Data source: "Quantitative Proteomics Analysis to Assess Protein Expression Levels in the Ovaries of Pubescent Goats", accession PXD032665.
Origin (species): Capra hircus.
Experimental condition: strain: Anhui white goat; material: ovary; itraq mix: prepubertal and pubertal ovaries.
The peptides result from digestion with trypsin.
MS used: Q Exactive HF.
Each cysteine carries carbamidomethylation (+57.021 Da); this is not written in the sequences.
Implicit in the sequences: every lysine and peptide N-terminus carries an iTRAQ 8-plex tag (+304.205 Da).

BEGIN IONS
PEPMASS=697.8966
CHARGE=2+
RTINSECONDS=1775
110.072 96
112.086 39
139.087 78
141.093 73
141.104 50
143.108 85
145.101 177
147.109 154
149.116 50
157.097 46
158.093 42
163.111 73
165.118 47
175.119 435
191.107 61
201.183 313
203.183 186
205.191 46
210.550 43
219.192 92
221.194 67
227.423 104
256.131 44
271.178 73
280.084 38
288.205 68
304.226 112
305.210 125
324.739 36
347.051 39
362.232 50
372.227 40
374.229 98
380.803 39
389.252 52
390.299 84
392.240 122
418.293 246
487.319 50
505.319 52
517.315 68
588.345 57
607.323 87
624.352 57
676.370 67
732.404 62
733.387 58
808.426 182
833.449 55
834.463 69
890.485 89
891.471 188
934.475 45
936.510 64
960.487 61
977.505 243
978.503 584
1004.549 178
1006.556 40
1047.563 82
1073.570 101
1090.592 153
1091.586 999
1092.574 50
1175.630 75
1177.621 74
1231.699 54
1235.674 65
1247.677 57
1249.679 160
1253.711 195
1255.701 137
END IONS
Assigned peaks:
y1 175.12
y2 288.21
y3 389.25
y5 517.32
y6 588.35
y8 732.40
y9 833.45
y10 890.49
y11 977.51
b1 418.29
b2 505.32
b9 1006.56
y1-NH3 158.09
y2-NH3 271.18
y3-NH3 372.23
y11-NH3 960.49
b2-H2O 487.32
a1 390.30
imm. R-NH3 112.09
Peptide call: LSGTGSAGATIR
Probability: 99%
Elemental formula: C51[13C]7H103N18[15N]O20
Calculated monoisotopic mass: 1393.7832 Da
Backbone bonds with an ion: 9 of 11
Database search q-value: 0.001